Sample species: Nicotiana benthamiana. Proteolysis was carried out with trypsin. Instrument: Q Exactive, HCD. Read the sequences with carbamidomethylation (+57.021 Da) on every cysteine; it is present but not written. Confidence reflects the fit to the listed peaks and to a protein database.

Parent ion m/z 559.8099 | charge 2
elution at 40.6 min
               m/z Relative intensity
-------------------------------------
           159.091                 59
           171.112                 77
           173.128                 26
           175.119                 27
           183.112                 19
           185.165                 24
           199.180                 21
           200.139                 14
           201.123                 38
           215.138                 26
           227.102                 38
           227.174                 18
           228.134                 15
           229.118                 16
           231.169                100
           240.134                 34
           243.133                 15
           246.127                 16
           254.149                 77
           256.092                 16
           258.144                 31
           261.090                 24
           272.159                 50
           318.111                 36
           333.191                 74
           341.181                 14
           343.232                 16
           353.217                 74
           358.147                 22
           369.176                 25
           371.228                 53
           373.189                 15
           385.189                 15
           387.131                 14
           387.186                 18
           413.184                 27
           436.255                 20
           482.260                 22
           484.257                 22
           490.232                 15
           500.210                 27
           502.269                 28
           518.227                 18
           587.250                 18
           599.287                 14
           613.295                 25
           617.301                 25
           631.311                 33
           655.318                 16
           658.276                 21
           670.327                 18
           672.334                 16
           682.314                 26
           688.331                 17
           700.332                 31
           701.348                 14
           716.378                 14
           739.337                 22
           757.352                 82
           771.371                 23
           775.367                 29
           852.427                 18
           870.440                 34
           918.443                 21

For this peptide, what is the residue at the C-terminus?
Valine, i.e. V.

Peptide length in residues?
It has 11 residues.

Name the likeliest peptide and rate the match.
AVTVMEGSLLV
Confidence in the match: 99%

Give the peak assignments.
b2	171.112
y2	231.169
int GSL-18	240.134
b3-18	254.149
int GSL	258.144
b3	272.159
int MEG	318.111
a4	343.232
b4-18	353.217
b4	371.228
int EGSL	387.186
b5-18	484.257
b5	502.269
b6-18	613.295
b6	631.311
b7-18	670.327
b7	688.331
b8-18	757.352
b8	775.367
b9-18	870.440

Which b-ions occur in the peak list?
b2, b3, b4, b5, b6, b7 and b8.

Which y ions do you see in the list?
y2.